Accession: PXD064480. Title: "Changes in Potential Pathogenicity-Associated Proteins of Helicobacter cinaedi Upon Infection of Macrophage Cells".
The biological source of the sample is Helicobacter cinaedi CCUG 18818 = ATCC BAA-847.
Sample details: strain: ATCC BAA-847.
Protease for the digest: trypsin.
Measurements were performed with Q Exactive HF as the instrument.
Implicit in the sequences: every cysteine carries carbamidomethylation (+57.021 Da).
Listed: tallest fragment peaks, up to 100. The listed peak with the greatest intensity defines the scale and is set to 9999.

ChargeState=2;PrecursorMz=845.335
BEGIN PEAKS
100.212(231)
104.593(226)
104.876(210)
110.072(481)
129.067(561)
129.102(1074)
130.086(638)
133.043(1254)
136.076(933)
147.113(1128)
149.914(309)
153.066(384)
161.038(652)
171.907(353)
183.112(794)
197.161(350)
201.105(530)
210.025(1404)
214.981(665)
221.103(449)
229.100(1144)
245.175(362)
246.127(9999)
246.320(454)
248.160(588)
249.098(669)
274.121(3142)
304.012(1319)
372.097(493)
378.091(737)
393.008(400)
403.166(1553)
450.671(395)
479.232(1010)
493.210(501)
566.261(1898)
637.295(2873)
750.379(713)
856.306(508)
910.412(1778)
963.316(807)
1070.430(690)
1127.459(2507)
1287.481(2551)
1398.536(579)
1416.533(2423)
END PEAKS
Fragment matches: y1 +K 147.11, y2 +T 248.16, y4 +CA 479.23, y5 +S 566.26, y6 +A 637.30, y7 +I 750.38, y8 +C 910.41, y9 +C 1070.43, y10 +G 1127.46, y11 +C 1287.48, y12 +E 1416.53, b2 +CI 274.12, b3 +E 403.17, y1-H2O 129.10, y1-NH3 130.09, y12-H2O 1398.54, a1 133.04, a2 246.13, int(CGC) 378.09
Candidates: {"CIECGCCIASCATK": 0.90}
Mods: only the fixed ones
Elemental formula: C63H108N20O24S5
Calculated monoisotopic mass: 1688.6449 Da
Explained intensity: 70%
Bond coverage: 11 of 13
Species: Helicobacter cinaedi
Stretches of unproven order: C1-I2, C11-A12